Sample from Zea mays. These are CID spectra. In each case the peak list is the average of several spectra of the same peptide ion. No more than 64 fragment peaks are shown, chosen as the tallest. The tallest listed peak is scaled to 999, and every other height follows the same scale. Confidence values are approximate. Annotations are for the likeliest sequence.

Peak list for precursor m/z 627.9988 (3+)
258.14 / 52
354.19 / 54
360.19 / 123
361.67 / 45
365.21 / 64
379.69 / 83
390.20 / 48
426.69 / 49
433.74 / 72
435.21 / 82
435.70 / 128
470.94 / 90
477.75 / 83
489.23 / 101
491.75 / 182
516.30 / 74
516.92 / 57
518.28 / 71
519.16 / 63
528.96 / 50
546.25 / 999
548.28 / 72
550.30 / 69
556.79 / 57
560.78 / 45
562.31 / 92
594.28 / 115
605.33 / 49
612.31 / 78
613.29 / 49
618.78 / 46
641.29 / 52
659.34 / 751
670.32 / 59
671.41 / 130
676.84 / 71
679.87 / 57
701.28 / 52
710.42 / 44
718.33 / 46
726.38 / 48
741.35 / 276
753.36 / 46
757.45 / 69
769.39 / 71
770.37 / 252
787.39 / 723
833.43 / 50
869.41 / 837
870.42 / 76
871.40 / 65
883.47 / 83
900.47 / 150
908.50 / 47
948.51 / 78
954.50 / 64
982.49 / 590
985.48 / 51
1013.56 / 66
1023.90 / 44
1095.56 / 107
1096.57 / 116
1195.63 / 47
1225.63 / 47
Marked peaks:
| m/z | ion |
|---|---|
| 360.19 | y3 +ANR |
| 489.23 | y4 +E |
| 546.25 | y5 +G |
| 659.34 | y6 +I |
| 787.39 | y7 +Q |
| 900.47 | y8 +L |
| 1013.56 | y9 +L |
| 594.28 | b5 |
| 741.35 | b6 +F |
| 869.41 | b7 +Q |
| 435.21 | b7 2+ |
| 982.49 | b8 +L |
| 491.75 | b8 2+ |
| 1095.56 | b9 +L |
| 548.28 | b9 2+ |
| 612.31 | b10 2+ +Q |
| 769.39 | y7-H2O |
| 770.37 | y7-NH3 |
| 883.47 | y8-NH3 |
| 562.31 | y10-H2O 2+ |
| 426.69 | b7-NH3 2+ |
| 753.36 | b13-NH3 2+ |
| 954.50 | a8 |
| 870.42 | b7 isotope |
| 1096.57 | b9 isotope |
Candidate: DLEHVFQLLQIGEANR
Match probability: 99%
Modified residues: none | Cleavages seen: 9 of 15 | Order taken from the database: D1-V5, A14-R16